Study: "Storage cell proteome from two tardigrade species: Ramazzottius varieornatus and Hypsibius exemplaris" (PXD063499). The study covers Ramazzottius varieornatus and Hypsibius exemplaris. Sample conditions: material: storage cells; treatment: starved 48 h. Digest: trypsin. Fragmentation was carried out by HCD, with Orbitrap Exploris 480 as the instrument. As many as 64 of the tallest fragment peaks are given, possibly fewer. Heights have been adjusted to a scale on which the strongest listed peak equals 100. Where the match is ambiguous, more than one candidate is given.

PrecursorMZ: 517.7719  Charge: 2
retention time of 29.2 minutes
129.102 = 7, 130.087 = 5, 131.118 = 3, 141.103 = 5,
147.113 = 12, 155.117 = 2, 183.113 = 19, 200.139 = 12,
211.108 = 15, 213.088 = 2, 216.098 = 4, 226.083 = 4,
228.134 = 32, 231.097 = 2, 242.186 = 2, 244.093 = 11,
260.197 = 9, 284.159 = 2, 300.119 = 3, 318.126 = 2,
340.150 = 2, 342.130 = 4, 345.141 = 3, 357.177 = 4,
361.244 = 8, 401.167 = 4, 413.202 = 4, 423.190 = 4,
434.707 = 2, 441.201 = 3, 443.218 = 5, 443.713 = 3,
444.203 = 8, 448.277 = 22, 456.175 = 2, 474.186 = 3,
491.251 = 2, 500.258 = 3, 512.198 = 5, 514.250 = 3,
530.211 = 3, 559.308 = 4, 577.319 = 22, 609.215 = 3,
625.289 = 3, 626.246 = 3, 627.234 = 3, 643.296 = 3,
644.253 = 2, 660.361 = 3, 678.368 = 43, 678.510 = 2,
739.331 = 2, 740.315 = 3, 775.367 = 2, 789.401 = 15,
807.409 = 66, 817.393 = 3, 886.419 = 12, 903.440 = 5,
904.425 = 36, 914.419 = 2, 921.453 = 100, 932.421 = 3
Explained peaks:
* 147.113 = y1
* 260.197 = y2
* 361.244 = y3
* 448.277 = y4
* 577.319 = y5
* 678.368 = y6
* 807.409 = y7
* 921.453 = y8
* 228.134 = b2
* 357.177 = b3
* 129.102 = y1-H2O
* 130.087 = y1-NH3
* 242.186 = y2-H2O
* 559.308 = y5-H2O
* 660.361 = y6-H2O
* 789.401 = y7-H2O
* 903.440 = y8-H2O
* 904.425 = y8-NH3
* 211.108 = b2-NH3
* 340.150 = b3-NH3
* 441.201 = b4-NH3
* 200.139 = a2
* 213.088 = int(ET-H2O)
* 216.098 = int(NE-CO)
* 226.083 = int(NE-H2O)
* 231.097 = int(ET)
* 244.093 = int(NE)
* 345.141 = int(NET)
* 474.186 = int(NETE)
Candidate: INETESTLK
Estimated confidence: firm, 99%
Modified residues: none; Theoretical neutral mass: 1033.5292 Da; Explained intensity: 77%; Bond coverage: 8 of 8; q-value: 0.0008; Source protein: Uncharacterized protein (RvY_04649, A0A1D1UZ04); Residues: 212-220; Observed mass: 1033.529 Da; Stretches of unproven order: none